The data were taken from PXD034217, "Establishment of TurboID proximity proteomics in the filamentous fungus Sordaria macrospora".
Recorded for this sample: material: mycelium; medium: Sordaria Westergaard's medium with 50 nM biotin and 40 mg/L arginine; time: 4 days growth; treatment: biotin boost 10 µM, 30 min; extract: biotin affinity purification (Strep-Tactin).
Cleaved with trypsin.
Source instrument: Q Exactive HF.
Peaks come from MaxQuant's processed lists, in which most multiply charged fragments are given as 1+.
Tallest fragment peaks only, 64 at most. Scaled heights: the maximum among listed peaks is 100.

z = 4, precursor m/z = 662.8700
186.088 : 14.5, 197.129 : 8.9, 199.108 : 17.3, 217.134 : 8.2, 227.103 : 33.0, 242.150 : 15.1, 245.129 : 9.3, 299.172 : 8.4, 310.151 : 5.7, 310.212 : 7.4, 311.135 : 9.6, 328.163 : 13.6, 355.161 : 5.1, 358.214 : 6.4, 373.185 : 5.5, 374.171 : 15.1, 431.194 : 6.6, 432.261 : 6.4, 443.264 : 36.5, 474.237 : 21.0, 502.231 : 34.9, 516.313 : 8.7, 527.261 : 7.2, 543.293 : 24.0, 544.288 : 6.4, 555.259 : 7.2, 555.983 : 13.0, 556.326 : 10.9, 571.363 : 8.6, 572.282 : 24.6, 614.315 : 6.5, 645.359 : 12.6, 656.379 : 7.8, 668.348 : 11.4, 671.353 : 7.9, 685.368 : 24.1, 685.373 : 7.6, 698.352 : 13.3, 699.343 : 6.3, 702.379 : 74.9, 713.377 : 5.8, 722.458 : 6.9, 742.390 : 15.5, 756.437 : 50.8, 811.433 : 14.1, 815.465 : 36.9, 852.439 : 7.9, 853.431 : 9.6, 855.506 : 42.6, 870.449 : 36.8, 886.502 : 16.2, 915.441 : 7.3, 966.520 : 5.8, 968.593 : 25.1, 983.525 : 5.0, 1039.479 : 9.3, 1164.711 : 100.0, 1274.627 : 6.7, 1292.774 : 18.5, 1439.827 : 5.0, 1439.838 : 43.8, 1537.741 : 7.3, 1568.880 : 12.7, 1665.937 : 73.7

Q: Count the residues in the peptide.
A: 25 residues.

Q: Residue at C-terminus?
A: K = lysine.

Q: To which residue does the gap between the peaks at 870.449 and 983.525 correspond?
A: The interval measures 113.076 and matches leucine or isoleucine (L/I), residue mass 113.084.

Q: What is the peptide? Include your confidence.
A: QAQPFLGQLPEFGAPVIVGQKPAQK [secure]

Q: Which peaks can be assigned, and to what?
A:
y4: 443.264
y5: 571.363
y7: 756.437
y8: 855.506
y9: 968.593
y11: 1164.711
y13: 1292.774
y14: 1439.838
y15: 1568.880
y16: 1665.937
y16^3+: 555.983
b3: 328.163
b5: 572.282
b6: 685.368
b7: 742.390
b8: 870.449
b9: 983.525
b3-18: 310.151
b3-17: 311.135
b5-17: 555.259
b6-17: 668.348
b8-18: 852.439
b8-17: 853.431
a5: 544.288
internal-GQ: 186.088
internal-PV: 197.129
internal-PE-28: 199.108
internal-PF-28: 217.134
internal-PE: 227.103
internal-QL: 242.150
internal-PF: 245.129
internal-LGQ: 299.172
internal-PVI: 310.212
internal-PFL: 358.214
internal-QPF: 373.185
internal-PEF: 374.171
internal-PEFG: 431.194
internal-PEFGA: 502.231
internal-PFLGQ: 543.293
internal-PFLGQL: 656.379

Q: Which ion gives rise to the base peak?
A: m/z 1164.711 represents y11, namely the last 11 residues (PVIVGQKPAQK), charge 1+.